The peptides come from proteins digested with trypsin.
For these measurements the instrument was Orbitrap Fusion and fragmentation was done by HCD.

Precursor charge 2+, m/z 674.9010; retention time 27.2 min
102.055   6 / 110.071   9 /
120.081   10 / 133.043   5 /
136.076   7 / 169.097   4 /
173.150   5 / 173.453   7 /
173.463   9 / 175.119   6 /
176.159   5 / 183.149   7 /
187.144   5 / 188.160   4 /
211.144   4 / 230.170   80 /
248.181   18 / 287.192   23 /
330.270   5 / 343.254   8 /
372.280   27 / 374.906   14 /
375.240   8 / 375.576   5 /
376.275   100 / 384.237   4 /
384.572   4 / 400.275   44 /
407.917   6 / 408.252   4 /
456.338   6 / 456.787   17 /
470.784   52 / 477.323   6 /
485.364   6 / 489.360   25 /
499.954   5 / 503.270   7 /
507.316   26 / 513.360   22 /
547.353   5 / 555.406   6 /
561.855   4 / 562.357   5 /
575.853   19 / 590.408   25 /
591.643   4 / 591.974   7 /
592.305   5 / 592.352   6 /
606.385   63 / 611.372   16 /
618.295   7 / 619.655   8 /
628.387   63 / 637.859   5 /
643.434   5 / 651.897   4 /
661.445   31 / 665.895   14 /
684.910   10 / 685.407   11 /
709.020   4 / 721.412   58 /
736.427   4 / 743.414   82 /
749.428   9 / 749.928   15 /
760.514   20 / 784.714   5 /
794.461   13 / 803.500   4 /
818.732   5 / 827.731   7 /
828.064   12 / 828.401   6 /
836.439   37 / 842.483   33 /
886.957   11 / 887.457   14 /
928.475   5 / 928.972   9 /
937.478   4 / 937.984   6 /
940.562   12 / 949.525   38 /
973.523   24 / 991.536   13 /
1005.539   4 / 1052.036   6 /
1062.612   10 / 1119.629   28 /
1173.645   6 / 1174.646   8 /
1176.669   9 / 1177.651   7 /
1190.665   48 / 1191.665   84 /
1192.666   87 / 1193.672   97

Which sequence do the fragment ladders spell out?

A neutral mass of 1347.787 Da follows from the precursor at m/z 674.9010 with charge 2+.

y series read C-terminus first; origin at water plus a proton (19.018):
y1 376.275: +357.257 = K(+229.16)
y2 507.316: +131.041 = M
y3 606.385: +99.069 = V
y4 721.412: +115.027 = D
y5 836.439: +115.027 = D
y6 949.525: +113.086 = L/I
y7 1062.612: +113.087 = L/I
From: last y ion; to: whole peptide (MH+); difference: 286.18 = G with the terminal +229.16

b ions read from the N-terminal end; the starting point is a proton (1.007):
b1 287.192: +286.185 = G with the terminal +229.16
b2 400.275: +113.083 = L/I
b3 513.360: +113.085 = L/I
b4 628.387: +115.027 = D
b5 743.414: +115.027 = D
b6 842.483: +99.069 = V
b7 973.523: +131.040 = M
From the last b ion up to MH+ less water: 357.26 = K(+229.16)

Matched peptide: (tmt)-GIIDDVMK(tmt). Calculated mass: 1347.784 Da. These steps cannot tell L from I.

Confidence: very strong, 99%
Ion assignments: 230.170 -> cleaved tag, 287.192 -> b1, 372.280 -> a2, 376.275 -> y1, 400.275 -> b2, 485.364 -> a3, 507.316 -> y2, 513.360 -> b3, 606.385 -> y3, 628.387 -> b4, 665.895 -> precursor-H2O++, 721.412 -> y4, 743.414 -> b5, 836.439 -> y5, 842.483 -> b6, 949.525 -> y6, 973.523 -> b7, 1062.612 -> y7